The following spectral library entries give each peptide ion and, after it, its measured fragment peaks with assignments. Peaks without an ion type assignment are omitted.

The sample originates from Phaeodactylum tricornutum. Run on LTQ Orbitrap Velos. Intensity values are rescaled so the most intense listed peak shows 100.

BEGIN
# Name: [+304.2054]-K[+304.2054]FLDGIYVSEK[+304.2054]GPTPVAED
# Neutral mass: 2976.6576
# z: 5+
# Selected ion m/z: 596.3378
102.0543;12 Imm-E
134.0446;23 y1
136.0755;37 Imm-Y
155.0813;4 int GP
169.1333;15 int PV-CO
173.0919;10 int AE-CO
197.1282;19 int PV
201.0867;19 int AE
245.0764;28 y2-H2O
263.0873;5 y2
268.1652;13 int PVA
316.1124;4 y3-H2O
334.1245;6 y3
369.2586;15 b1^2
397.2085;8 int PVAE
442.7900;20 b2^2
499.3299;7 b3^2
530.2450;16 y5
556.8465;38 b4^2
585.3568;100 b5^2
641.8996;78 b6^2
649.3782;8 int SEK[+304.2054]
706.3995;6 int SEK[+304.2054]G
723.4309;44 b7^2
731.7714;23 b11^3
750.7774;17 b12^3
772.9665;8 b8^2
785.3674;5 y8
807.4792;12 b9-H2O^2
816.4901;5 b9^2
816.8079;14 b14^3
872.4987;5 b10-NH3^2
END
Conf.: very strong, 99%

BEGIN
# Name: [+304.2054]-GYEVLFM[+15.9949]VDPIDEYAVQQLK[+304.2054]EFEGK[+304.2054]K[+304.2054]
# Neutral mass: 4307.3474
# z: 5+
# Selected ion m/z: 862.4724
295.1105;18 int FM[+15.9949]
326.1701;9 int DPI
362.1383;14 int M[+15.9949]VD
451.3151;7 y1
507.2811;21 b2-H2O
509.2057;17 int FM[+15.9949]VD
608.8765;9 y5^2
654.3371;28 b3
689.3190;9 int PIDEYA
716.4323;7 y10^3
753.4050;73 b4
773.1316;11 y12^3
827.4879;8 y13^3
866.4904;82 b5
870.5014;11 y14^3
908.8436;24 y15^3
946.5311;10 y16^3
946.8799;7 y16^3 13C
978.8920;100 y17^3
1013.5568;34 b6
1017.2343;47 y18^3
1050.2605;14 y19^3
1074.1515;9 y10^2
1123.6766;17 y11^2
1159.2058;14 y12^2
1160.6055;11 b7
1240.7283;17 y13^2
1259.6722;7 b8
1305.2482;8 y14^2
1362.7682;16 y15^2
1374.6952;12 b9
END
Conf.: very strong, 99%

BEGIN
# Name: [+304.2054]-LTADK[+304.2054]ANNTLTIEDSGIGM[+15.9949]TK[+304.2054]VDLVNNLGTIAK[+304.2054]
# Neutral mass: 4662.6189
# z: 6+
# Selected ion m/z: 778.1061
187.1444;20 int TL-CO
215.1395;13 int TL
229.0932;14 int NN
305.2143;10 intact tag
318.2214;6 y3^2
418.2947;8 b1
451.3148;54 y1
522.3525;100 y2
569.3550;15 b5^2
604.8777;20 b6^2
605.3700;9 b6^2 13C
635.4344;24 y3
661.8975;24 b7^2
718.9148;20 b8^2
736.4872;11 y4
760.4374;24 b9-H2O^2
769.4423;36 b9^2
775.4962;23 y5-H2O
793.5061;50 y5
817.4810;6 b10-NH3^2
825.9849;31 b10^2
867.5015;58 b11-H2O^2
876.5066;41 b11^2
906.6036;6 y6
933.0507;9 b12^2
997.5671;12 b13^2
1055.0908;6 b14^2
1055.5886;10 b14^2 13C
1106.5991;6 b23^3
1118.0999;8 b16-H2O^2
1127.1111;25 b16^2
END
Conf.: very strong, 99%